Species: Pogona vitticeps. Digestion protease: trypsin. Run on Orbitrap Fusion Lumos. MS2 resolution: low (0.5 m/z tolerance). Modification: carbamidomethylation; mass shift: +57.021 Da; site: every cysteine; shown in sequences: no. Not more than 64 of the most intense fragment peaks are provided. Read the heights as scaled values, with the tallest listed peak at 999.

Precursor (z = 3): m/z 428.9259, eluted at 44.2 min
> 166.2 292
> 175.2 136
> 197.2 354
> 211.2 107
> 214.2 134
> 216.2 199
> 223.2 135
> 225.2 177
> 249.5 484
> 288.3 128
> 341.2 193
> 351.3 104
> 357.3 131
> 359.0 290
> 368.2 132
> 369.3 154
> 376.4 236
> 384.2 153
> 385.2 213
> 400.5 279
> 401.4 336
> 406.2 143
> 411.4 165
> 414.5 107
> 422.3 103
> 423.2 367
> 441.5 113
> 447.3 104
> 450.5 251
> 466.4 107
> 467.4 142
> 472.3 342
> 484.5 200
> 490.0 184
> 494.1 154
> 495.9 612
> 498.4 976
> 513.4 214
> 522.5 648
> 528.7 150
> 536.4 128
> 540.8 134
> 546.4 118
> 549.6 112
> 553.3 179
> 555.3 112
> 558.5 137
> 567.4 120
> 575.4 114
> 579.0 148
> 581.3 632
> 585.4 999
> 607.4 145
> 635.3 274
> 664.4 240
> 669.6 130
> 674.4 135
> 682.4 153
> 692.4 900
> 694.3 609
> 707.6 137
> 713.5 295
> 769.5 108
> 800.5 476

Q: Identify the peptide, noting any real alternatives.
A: QLGSVSKSPLLR
Est. probability: 0.99

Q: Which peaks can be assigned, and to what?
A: 175.2 -> y1, 214.2 -> a2, 225.2 -> b2-NH3, 288.3 -> y2, 357.3 -> y6 2+, 368.2 -> b4-H2O, 401.4 -> y3, 423.2 -> precursor-H2O 3+, 450.5 -> y8 2+, 494.1 -> y9 2+, 498.4 -> y4, 522.5 -> y10 2+, 567.4 -> y5-H2O, 579.0 -> y11 2+, 585.4 -> y5, 682.4 -> b7-H2O, 713.5 -> y6, 769.5 -> b8-H2O, 800.5 -> y7